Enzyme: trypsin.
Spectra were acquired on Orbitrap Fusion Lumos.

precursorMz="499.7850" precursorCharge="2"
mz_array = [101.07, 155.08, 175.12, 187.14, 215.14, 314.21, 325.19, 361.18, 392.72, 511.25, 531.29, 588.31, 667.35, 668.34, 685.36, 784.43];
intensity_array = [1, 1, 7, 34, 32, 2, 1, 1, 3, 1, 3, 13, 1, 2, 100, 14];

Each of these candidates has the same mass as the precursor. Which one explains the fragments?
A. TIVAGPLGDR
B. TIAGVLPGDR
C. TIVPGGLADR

Option C.

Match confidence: 0.99
Labelled peaks:
mz,ion
155.08,int(PG)
175.12,y(1)
187.14,a(2)
215.14,b(2)
314.21,b(3)
325.19,int(PGGL)
361.18,y(3)
392.72,y(8) 2+
511.25,int(PGGLAD)
531.29,y(5)
588.31,y(6)
667.35,y(7)-H2O
668.34,y(7)-NH3
685.36,y(7)
784.43,y(8)